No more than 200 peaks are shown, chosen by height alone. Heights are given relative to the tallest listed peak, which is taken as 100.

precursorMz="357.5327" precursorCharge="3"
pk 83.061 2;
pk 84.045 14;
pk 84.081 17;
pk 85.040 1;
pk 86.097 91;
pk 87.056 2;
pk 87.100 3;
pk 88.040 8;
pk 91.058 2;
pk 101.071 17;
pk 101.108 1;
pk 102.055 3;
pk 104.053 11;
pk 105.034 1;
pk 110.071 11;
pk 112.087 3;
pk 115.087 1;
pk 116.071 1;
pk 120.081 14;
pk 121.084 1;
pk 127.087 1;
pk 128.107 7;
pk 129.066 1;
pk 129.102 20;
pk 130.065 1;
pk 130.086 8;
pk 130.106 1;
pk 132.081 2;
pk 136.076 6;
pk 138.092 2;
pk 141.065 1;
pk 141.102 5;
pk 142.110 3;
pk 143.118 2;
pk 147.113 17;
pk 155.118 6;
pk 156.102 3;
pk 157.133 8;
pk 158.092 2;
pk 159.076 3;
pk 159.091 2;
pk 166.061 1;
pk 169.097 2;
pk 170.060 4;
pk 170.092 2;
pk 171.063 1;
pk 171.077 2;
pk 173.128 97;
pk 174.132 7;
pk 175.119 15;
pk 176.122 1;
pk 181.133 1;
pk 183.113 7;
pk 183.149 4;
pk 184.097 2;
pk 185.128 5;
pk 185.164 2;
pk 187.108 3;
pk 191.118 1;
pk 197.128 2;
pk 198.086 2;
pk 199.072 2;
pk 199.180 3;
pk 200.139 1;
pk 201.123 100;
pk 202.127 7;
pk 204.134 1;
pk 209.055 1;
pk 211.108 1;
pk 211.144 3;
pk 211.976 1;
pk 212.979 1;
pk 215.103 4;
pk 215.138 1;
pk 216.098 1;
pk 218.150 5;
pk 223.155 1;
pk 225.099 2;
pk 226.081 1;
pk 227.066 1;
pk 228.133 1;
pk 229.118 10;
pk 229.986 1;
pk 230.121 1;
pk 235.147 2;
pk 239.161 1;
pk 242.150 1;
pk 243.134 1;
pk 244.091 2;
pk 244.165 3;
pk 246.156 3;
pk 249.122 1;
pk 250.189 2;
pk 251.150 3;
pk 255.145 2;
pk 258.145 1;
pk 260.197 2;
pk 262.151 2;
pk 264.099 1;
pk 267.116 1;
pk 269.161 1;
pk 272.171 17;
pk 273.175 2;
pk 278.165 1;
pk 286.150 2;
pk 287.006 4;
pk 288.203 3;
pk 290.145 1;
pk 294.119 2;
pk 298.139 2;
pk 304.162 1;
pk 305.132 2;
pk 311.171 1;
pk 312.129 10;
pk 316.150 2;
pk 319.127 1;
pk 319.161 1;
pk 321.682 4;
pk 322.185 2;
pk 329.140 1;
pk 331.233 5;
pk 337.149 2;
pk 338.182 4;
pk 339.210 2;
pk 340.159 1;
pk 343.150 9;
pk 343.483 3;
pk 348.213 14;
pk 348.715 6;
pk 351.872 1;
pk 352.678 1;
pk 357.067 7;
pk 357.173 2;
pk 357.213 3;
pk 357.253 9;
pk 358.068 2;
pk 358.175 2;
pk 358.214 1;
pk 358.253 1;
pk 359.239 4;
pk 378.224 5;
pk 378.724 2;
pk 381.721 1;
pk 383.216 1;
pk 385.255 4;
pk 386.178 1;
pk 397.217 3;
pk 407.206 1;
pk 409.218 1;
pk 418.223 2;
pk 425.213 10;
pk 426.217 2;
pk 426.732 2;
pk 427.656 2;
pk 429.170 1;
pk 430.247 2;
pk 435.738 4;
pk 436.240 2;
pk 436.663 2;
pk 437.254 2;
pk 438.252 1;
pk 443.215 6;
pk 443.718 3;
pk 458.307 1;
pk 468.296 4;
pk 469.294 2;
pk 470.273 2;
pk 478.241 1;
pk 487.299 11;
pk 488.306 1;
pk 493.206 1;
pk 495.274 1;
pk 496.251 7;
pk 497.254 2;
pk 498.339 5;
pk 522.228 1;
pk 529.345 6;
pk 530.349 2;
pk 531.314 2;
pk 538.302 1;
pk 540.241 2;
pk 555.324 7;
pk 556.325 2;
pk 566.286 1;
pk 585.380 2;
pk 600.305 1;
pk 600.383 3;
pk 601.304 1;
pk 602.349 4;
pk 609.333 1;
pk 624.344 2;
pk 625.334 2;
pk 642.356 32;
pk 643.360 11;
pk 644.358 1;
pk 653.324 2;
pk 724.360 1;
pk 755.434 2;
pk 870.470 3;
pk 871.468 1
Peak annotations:
y1	147.113
y2	218.150
y3	331.233
y4	468.296
y5	555.324
y5²⁺	278.165
y6	642.356
y6²⁺	321.682
y7	755.434
y7²⁺	378.224
y8	870.470
y8²⁺	435.738
b2	201.123
b3	316.150
y1-H2O	129.102
y1-NH3	130.086
y2-H2O	200.139
y5-NH3	538.302
y5-H2O²⁺	269.161
y6-H2O	624.344
y6-NH3	625.334
y8-H2O²⁺	426.732
b2-H2O	183.113
b3-H2O	298.139
b8-H2O²⁺	418.223
a2	173.128
int LA-CO	157.133
int LA	185.128
int VD-CO	187.108
int VD	215.103
int HL-CO	223.155
int SH	225.099
int DL	229.118
int HL	251.150
int SSH-H2O	294.119
int SSH	312.129
int HLA	322.185
int SHL	338.182
int SHLA	409.218
int LSSH	425.213
Imm-K-NH3	84.081
Imm-L/I	86.097
Imm-D	88.040
Imm-K	101.108
Imm-H	110.071
Imm-L/I+i	87.100
y1-H2O+i	130.106
a2+i	174.132
b2+i	202.127
int DL+i	230.121
y7²⁺+i	378.724
int LSSH+i	426.217
y8²⁺+i	436.240
y5+i	556.325
y6+i	643.360
y6+2i	644.358
y8+i	871.468
Leading candidate: TVDLSSHLAK
Reliability: very strong, 99%
Modifications: none
Chemical formula: C46H79N13O16
Precursor mass error: -0.5 ppm
Intensity explained: 58%
Bonds covered: 8 of 9
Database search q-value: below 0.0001

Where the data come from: Organisms in this study: Homo sapiens and Mus musculus. Digestion enzyme: trypsin. Spectra were acquired on Q Exactive.